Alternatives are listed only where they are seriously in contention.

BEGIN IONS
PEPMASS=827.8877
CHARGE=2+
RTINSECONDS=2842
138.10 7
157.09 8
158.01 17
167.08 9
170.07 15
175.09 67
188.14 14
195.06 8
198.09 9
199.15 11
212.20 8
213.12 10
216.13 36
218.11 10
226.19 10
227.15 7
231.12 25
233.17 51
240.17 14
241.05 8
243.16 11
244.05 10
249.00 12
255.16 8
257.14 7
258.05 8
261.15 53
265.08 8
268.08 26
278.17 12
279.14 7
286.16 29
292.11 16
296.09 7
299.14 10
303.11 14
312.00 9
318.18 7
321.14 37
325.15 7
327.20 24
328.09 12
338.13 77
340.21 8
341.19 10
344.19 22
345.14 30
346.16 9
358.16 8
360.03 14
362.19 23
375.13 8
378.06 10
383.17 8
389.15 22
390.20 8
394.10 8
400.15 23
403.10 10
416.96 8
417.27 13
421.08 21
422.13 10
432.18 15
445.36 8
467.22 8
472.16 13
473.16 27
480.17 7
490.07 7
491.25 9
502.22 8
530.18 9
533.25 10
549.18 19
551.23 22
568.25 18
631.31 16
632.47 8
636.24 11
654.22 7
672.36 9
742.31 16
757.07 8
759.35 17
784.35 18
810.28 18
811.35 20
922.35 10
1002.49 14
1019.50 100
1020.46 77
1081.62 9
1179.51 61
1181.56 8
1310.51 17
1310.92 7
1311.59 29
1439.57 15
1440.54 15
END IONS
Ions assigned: {"y1-H2O+": 157.09, "y1+": 175.09, "a2+": 188.14, "b2-H2O+": 198.09, "b2-NH3+": 199.15, "b2+": 216.13, "y2-NH3+": 286.16, "y2+": 303.11, "b3-H2O+": 327.20, "b3+": 345.14, "y3-NH3+": 400.15, "y3+": 417.27, "y4+": 530.18, "y5+": 631.31, "y5+ 13C": 632.47, "b5+": 636.24, "y6+": 759.35, "y12++": 784.35, "y7+": 922.35, "y8-NH3+": 1002.49, "y8+": 1019.50, "y8+ 13C": 1020.46, "y9+": 1179.51, "y10+": 1310.51, "y11+": 1439.57, "y11+ 13C": 1440.54}
Candidate sequences: {"SKEMC(+57.02)PYQTLNQR": "99%"}
Elemental formula: C68H111N21O23S2 | Monoisotopic mass: 1653.7603 Da | Precursor mass error: +0.3 ppm | Explained intensity: 39% | Cleavages seen: 12 of 12 | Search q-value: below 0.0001 | Protein match: Ribosome modulation factor (rmf, P0AFW3)

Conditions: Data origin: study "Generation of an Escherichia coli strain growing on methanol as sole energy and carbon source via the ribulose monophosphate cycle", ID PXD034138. Sample source (organism): Escherichia coli. Sample details: material: cells. Proteolysis: trypsin. Mass spectrometer used: Orbitrap Fusion Lumos. MS2 resolution: low (0.5 m/z tolerance).